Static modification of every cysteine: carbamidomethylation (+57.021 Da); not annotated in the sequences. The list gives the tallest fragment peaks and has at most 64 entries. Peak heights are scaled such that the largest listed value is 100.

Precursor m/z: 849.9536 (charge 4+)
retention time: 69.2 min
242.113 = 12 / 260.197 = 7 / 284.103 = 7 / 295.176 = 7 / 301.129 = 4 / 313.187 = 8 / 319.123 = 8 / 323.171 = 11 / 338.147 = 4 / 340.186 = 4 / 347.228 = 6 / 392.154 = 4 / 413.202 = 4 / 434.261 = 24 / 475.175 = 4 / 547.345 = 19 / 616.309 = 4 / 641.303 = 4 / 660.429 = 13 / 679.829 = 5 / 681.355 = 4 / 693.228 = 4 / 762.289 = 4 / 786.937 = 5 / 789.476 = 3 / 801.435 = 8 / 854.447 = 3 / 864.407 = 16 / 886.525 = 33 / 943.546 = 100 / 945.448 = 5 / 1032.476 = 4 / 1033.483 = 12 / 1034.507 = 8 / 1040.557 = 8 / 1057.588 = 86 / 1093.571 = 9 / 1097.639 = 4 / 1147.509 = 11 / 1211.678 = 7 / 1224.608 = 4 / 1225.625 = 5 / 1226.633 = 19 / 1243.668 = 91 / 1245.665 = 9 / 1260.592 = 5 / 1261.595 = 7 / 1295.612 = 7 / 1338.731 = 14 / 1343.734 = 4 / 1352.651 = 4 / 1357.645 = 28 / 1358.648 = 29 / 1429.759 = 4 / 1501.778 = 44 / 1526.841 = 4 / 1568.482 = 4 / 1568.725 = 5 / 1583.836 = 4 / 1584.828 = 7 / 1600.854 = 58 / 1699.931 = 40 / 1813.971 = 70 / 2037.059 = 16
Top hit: KCNTVLIRGPAGAYVVNPGSVWNGPELLSSLK
Probability: 90%
Mods: only the fixed ones | Elemental formula: C152H246N42O44S | Calculated mass: 3395.8024 Da | Explained intensity: 67% | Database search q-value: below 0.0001 | Source protein: Metallo-beta-lactamase domain-containing protein 1 (A0A5K4F0M2) | Residues: 26-57 | Precursor neutral mass: 3395.785 Da
Identified fragments: 242.11: internal PGS, 260.20: y2, 301.13: internal WN, 313.19: internal VVN, 340.19: internal PEL, 347.23: y3, 434.26: y4, 547.35: y5, 641.30: internal PGSVWN, 660.43: y6, 789.48: y7, 886.53: y8, 943.55: y9, 1040.56: y10-NH3, 1057.59: y10, 1226.63: y11-NH3, 1243.67: y11, 1338.73: b13, 1429.76: y13, 1583.84: y15, 1584.83: y15 isotope, 1600.85: b15, 1699.93: b16, 1813.97: b17, 2037.06: b20-H2O

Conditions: The sample material stems from Schistosoma mansoni. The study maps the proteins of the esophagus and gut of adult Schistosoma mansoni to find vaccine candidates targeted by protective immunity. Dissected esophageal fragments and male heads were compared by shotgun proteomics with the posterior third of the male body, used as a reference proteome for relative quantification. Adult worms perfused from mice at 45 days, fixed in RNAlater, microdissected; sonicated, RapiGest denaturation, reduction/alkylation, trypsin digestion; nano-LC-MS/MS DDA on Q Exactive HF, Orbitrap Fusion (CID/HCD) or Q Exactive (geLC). Recorded for this sample: material: esophageal fragment; time: adult, 45 days after mouse infection. Proteolysis: trypsin.